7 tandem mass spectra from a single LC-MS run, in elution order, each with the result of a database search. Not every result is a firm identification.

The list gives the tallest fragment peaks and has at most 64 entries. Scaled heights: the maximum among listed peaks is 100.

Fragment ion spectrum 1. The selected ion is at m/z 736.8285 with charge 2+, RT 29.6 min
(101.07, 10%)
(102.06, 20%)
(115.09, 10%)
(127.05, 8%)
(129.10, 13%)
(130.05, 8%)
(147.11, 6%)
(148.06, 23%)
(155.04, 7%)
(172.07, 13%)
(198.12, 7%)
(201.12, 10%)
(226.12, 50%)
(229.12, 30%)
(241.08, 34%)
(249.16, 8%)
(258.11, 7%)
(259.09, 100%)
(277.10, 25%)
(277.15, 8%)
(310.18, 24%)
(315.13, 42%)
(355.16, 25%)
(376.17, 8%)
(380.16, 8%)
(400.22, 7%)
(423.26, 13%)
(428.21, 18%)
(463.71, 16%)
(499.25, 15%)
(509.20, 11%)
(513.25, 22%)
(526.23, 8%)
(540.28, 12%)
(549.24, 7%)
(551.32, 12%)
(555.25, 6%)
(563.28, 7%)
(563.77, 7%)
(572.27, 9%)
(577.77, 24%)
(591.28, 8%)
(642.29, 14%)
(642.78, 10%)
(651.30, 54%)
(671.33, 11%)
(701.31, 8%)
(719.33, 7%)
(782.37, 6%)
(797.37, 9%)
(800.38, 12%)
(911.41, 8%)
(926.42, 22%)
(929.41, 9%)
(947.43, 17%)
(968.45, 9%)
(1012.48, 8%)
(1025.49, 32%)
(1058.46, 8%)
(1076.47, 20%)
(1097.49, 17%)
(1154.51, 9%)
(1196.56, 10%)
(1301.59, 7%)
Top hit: GNPQEGKQEEVEE
Match confidence: very high
Formula: C59H93N17O27 | Calculated mass: 1471.6427 Da | Share of listed intensity explained: 49% | Source protein: Choline transporter-like protein (Slc44a2, A0A1L1SU40)
Ions assigned: 101.07 = imm Q; 102.06 = imm E; 130.05 = y1-H2O; 148.06 = y1; 155.04 = b2-NH3; 172.07 = b2; 259.09 = y2-H2O; 277.10 = y2; 315.13 = internal QEG; 355.16 = internal PQE; 376.17 = y3; 380.16 = b4-NH3; 509.20 = b5-NH3; 526.23 = b5; 540.28 = internal PQEGK; 549.24 = b10(2+); 642.29 = y11-H2O(2+); 642.78 = y11-NH3(2+); 651.30 = y11(2+); 929.41 = y8-H2O; 947.43 = y8; 968.45 = b9; 1058.46 = y9-H2O; 1076.47 = y9; 1097.49 = b10; 1196.56 = b11; 1301.59 = y11

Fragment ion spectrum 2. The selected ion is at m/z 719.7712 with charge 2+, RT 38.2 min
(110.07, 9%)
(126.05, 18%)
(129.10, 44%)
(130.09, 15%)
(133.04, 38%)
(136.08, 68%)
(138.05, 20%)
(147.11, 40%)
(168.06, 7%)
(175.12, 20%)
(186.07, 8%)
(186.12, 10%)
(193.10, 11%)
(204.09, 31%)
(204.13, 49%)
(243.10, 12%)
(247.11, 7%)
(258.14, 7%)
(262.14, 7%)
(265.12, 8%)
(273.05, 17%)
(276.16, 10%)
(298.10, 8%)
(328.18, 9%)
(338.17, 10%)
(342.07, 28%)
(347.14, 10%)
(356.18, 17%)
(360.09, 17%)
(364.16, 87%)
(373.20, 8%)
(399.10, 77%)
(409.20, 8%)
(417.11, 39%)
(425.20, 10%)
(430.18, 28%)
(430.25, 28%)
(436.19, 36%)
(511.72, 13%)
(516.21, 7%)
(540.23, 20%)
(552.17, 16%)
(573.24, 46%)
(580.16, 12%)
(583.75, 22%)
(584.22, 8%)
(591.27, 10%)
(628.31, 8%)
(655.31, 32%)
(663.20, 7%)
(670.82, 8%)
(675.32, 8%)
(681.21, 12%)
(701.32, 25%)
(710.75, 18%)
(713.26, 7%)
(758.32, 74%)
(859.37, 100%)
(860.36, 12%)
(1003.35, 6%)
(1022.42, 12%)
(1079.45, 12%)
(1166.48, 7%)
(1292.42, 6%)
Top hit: C[+39.9949]ESGYTGQHC[+57.0215]EK
Match confidence: moderate
Ions assigned: 110.07 = imm H; 129.10 = y1-H2O; 130.09 = y1-NH3; 133.04 = imm C(cam); 136.08 = imm Y; 147.11 = y1; 247.11 = internal YT-H2O; 258.14 = y2-H2O; 265.12 = internal YT; 273.05 = b2; 276.16 = y2; 298.10 = internal HC[+57.0215]; 342.07 = b3-H2O; 360.09 = b3; 399.10 = b4-H2O; 417.11 = b4; 430.18 = y7(2+); 436.19 = y3; 511.72 = y8(2+); 540.23 = y9(2+); 552.17 = a5; 573.24 = y4; 580.16 = b5; 583.75 = y10(2+); 663.20 = b6-H2O; 681.21 = b6; 710.75 = parent-H2O(2+); 758.32 = y6; 859.37 = y7; 1003.35 = b9; 1022.42 = y8; 1079.45 = y9; 1166.48 = y10; 1292.42 = b11

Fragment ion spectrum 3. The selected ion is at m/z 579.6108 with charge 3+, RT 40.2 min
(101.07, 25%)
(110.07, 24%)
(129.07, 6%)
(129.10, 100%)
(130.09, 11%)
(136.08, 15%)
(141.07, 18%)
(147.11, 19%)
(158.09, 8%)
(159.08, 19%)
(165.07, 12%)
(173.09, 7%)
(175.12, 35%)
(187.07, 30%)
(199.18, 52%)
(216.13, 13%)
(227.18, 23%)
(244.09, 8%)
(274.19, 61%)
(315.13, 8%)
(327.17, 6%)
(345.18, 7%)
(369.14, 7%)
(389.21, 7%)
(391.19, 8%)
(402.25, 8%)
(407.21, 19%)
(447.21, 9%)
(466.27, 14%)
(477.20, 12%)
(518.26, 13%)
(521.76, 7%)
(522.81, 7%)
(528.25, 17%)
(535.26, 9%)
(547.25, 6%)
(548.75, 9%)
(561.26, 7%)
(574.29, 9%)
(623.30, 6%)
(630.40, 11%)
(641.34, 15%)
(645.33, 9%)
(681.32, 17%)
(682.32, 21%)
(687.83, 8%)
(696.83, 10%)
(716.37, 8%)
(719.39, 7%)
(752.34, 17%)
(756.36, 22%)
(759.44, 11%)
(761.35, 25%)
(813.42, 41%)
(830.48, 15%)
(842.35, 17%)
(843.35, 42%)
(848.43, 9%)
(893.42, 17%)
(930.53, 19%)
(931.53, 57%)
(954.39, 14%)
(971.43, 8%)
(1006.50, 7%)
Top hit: SKEEQELHDIHS[+27.9949]TR
Match confidence: low
Close rivals: SKEEQELHDIHST[+27.9949]R (very low)
Positional isomers that this scan does not fully resolve.
Source protein: Neuronal membrane glycoprotein M6-a (Gpm6a, P35802)
Ions assigned (top candidate): 101.07 = imm Q; 110.07 = imm H; 158.09 = y1-NH3; 173.09 = b3(2+); 175.12 = y1; 216.13 = b2; 327.17 = b3-H2O; 345.18 = b3; 391.19 = y3; 447.21 = y7(2+); 528.25 = y4; 548.75 = b9(2+); 623.30 = y10-H2O(2+); 641.34 = y5; 687.83 = y11-H2O(2+); 696.83 = y11(2+); 752.34 = y12-H2O(2+); 756.36 = y6; 761.35 = y12(2+); 893.42 = y7; 1006.50 = y8

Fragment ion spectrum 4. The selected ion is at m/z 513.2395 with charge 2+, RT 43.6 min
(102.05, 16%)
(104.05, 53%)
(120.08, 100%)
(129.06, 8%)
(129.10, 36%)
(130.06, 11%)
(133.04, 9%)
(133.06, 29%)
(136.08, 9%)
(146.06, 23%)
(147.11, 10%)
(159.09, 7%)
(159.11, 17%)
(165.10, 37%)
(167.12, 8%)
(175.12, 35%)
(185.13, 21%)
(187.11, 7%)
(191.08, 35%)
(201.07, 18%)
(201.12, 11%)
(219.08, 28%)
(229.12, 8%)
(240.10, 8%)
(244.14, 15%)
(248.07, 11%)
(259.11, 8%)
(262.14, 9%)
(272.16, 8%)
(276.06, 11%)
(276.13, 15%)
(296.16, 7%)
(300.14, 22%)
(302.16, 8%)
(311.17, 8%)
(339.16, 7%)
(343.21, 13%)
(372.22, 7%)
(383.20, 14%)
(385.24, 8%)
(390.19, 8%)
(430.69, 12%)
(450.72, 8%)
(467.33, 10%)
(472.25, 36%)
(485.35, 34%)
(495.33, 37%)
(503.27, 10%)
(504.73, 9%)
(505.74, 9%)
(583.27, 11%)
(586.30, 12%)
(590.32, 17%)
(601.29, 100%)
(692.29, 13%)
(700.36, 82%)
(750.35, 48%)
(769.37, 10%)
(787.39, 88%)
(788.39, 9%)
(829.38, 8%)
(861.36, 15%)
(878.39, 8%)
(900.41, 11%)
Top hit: FQC[+57.0215]SLQN[+0.9840]K
Match confidence: high
Formula: C43H68N12O15S | Calculated mass: 1024.4648 Da | Share of listed intensity explained: 18% | Source protein: Metabotropic glutamate receptor 3 (Grm3, Q9QYS2)
Ions assigned: 120.08 = imm F; 129.10 = y1-H2O; 133.04 = imm C(cam); 147.11 = y1; 259.11 = b2-NH3; 262.14 = y2; 276.13 = b2; 390.19 = y3; 430.69 = y7-H2O(2+); 503.27 = y4; 861.36 = y7-NH3; 878.39 = y7

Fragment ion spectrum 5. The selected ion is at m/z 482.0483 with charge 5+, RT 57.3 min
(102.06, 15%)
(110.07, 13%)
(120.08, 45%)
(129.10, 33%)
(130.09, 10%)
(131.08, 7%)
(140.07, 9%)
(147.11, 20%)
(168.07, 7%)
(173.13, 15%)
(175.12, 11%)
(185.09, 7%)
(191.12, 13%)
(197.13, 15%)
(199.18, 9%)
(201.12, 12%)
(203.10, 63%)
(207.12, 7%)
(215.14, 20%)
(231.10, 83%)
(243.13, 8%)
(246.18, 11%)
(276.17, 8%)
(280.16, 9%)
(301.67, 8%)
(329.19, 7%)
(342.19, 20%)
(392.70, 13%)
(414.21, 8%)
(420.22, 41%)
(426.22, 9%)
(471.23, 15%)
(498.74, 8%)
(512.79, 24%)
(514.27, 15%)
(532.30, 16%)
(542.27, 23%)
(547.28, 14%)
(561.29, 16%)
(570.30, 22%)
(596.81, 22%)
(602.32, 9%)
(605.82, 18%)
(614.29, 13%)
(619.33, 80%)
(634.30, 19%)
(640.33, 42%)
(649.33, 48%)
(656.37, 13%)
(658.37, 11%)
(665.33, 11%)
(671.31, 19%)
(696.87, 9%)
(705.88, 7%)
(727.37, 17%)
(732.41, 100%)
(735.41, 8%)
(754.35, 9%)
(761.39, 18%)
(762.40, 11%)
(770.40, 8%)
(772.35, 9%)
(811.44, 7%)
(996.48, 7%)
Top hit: RQEGAETLE[-18.0106]LSADGRPVTTHTR
Match confidence: moderate
Close rivals: RQEGAET[-18.0106]LELSADGRPVTTHTR (very low)
Positional isomers that this scan does not fully resolve.
Ions assigned (top candidate): 102.06 = imm E; 110.07 = imm H; 175.12 = y1; 207.12 = y3(2+); 276.17 = y2; 342.19 = y9(3+); 414.21 = b3; 471.23 = b4; 498.74 = b9(2+); 512.79 = y9(2+); 514.27 = y4; 542.27 = b5; 561.29 = y10-H2O(2+); 570.30 = y10(2+); 596.81 = y11-H2O(2+); 605.82 = y11(2+); 640.33 = y12-H2O(2+); 649.33 = y12(2+); 665.33 = b19(3+); 671.31 = b6; 696.87 = y13-H2O(2+); 705.88 = y13(2+); 754.35 = b7-H2O; 761.39 = y14(2+); 772.35 = b7; 811.44 = y7; 996.48 = b9

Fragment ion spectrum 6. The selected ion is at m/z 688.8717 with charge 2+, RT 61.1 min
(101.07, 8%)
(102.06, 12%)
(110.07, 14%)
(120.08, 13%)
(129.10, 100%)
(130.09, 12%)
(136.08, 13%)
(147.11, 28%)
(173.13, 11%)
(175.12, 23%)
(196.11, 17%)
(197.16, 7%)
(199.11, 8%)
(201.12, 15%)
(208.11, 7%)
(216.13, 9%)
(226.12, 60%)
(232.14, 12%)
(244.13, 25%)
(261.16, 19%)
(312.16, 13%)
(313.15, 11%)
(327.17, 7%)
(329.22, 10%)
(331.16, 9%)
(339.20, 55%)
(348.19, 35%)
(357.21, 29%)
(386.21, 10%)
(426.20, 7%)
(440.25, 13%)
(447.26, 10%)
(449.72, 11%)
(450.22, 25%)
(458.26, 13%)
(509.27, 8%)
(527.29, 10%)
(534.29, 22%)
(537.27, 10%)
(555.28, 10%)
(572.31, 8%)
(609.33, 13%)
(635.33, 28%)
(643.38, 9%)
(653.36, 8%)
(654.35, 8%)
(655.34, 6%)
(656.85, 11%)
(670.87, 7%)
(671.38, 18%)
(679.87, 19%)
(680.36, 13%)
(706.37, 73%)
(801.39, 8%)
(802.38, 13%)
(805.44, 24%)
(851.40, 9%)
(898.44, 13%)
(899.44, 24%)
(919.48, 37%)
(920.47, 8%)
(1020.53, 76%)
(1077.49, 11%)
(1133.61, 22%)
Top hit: [+27.9949]-SKLTNVATSVSNK
Match confidence: high
Formula: C57H101N17O22 | Calculated mass: 1375.7307 Da | Share of listed intensity explained: 68% | Source protein: Vesicular inhibitory amino acid transporter (Slc32a1, O35633)
Ions assigned: 129.10 = y1-H2O; 130.09 = y1-NH3; 147.11 = y1; 216.13 = a2; 226.12 = b2-H2O; 244.13 = b2; 261.16 = y2; 329.22 = a3; 331.16 = y3-NH3; 339.20 = b3-H2O; 348.19 = y3; 357.21 = b3; 386.21 = internal TNVA; 440.25 = b4-H2O; 447.26 = y4; 458.26 = b4; 534.29 = y5; 555.28 = b5-NH3; 572.31 = b5; 635.33 = y6; 643.38 = a6; 653.36 = b6-H2O; 654.35 = b6-NH3; 671.38 = b6; 679.87 = parent-H2O(2+); 680.36 = parent-NH3(2+); 706.37 = y7; 805.44 = y8; 919.48 = y9; 1020.53 = y10; 1133.61 = y11

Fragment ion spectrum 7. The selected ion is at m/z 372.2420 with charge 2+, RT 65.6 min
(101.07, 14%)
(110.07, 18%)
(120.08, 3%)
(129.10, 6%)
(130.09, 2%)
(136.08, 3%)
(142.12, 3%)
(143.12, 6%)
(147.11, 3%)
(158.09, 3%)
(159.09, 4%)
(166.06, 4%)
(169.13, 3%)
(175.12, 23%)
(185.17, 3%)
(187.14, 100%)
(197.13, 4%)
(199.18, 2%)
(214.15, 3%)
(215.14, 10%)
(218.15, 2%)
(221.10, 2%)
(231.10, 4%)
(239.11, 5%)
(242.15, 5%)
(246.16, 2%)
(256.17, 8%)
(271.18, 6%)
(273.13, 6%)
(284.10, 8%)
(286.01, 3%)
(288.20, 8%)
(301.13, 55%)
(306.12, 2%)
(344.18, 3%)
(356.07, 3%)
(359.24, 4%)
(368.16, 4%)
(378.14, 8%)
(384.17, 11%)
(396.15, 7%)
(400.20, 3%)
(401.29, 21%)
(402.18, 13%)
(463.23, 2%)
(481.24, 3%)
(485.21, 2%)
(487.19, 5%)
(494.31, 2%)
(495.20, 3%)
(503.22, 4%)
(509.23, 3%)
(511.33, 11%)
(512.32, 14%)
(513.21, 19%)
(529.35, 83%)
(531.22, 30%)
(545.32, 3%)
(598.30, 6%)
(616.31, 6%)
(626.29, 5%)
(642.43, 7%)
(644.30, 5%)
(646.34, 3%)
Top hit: TIGILAR
Match confidence: very low
Ions assigned: 158.09 = y1-NH3; 175.12 = y1; 187.14 = a2; 197.13 = b2-H2O; 215.14 = b2; 246.16 = y2; 359.24 = y3; 512.32 = y5-NH3; 529.35 = y5; 642.43 = y6

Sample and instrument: The sample under study is from Mus musculus. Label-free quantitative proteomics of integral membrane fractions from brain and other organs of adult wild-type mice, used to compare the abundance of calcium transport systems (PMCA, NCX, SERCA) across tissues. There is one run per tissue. The sample: genotype: wild type; material: forebrain; extract: integral membrane fraction (carbonate-extracted); time: adult. Peptides were generated by digestion with trypsin.